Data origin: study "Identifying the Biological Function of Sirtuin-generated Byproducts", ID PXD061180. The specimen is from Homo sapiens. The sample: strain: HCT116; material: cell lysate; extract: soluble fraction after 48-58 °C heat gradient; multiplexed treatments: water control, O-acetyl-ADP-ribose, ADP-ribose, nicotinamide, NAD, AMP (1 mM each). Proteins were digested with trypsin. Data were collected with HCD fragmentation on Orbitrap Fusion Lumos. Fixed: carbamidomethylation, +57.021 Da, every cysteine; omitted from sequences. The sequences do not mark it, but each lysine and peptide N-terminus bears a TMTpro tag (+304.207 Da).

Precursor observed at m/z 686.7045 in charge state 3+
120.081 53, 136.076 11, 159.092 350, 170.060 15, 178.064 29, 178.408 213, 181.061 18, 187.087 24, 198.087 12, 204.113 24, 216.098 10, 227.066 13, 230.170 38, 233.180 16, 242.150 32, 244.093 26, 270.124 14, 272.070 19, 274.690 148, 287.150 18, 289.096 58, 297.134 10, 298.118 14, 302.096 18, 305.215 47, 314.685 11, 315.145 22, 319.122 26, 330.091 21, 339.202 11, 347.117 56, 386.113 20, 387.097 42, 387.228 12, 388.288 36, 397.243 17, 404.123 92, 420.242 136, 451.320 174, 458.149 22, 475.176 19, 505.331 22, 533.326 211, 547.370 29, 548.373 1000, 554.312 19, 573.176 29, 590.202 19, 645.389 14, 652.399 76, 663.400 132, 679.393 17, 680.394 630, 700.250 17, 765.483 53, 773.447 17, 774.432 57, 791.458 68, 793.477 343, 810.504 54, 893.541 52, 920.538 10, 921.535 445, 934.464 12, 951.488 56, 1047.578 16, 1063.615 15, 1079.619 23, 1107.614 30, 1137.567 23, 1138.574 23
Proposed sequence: DLFIQWCQDPK
Probability correct: 0.99
Calculated monoisotopic mass: 2057.0901 Da | Error: +0.7 ppm | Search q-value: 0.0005 | Protein match: Cleavage and polyadenylation specificity factor subunit 2 (CPSF2, Q9P2I0) | Position in protein: 340-350 | Organism: Homo sapiens | Measured neutral mass: 2057.092 Da | Residues the ladder does not order: none
Peak labels: 451.320 y1, 548.373 y2, 274.690 y2^2, 663.400 y3, 791.458 y4, 951.488 y5, 1137.567 y6, 420.242 b1, 533.326 b2, 680.394 b3, 793.477 b4, 921.535 b5, 1107.614 b6, 645.389 y3-H2O, 773.447 y4-H2O, 774.432 y4-NH3, 387.228 y4-H2O^2, 934.464 y5-NH3, 505.331 a2, 652.399 a3, 765.483 a4, 893.541 a5, 1079.619 a6, 216.098 int QD-CO, 242.150 int IQ, 244.093 int QD, 287.150 int QW-CO, 289.096 int CQ, 315.145 int QW, 319.122 int WC-CO, 347.117 int WC, 404.123 int CQD, 475.176 int QWC, 590.202 int WCQD, 120.081 F immonium, 159.092 W immonium, 305.215 cleaved tag, 1138.574 y6+i